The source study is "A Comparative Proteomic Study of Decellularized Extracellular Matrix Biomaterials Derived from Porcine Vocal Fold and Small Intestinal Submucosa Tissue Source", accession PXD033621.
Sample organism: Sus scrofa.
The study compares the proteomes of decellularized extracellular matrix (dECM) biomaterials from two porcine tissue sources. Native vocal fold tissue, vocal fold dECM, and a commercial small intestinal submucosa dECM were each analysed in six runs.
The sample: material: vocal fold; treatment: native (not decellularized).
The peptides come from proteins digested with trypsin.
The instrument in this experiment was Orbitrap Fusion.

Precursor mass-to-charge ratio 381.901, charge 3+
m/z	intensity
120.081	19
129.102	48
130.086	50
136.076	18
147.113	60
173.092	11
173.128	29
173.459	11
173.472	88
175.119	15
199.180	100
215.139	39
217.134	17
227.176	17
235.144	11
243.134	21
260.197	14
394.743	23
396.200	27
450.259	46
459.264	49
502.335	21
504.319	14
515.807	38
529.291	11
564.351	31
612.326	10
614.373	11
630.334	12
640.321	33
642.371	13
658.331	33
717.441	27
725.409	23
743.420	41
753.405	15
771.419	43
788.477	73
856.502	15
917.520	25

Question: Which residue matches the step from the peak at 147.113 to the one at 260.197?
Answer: The gap is 113.084, which matches leucine or isoleucine (L/I), residue mass 113.084.

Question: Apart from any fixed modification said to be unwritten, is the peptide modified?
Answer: No modifications to list.

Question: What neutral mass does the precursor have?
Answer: 1142.681 Da, from (m/z − 1.00728) × 3.

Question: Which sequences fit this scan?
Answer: LLEAGRPFIK (high, 99%)

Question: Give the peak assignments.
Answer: 120.08 -> imm. F | 129.10 -> y1-H2O | 130.09 -> y1-NH3 | 147.11 -> y1 | 199.18 -> a2 | 215.14 -> internal LE-CO | 227.18 -> b2 | 243.13 -> internal LE | 260.20 -> y2 | 394.74 -> y7++ | 450.26 -> y8-H2O++ | 459.26 -> y8++ | 504.32 -> y4 | 515.81 -> y9++ | 717.44 -> y6 | 788.48 -> y7 | 917.52 -> y8

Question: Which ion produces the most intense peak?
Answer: The signal at m/z 199.180 corresponds to a2, namely the first 2 residues (LL), charge 1+, minus CO.

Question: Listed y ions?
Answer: y1, y2, y4, y6, y7, y8 and y9.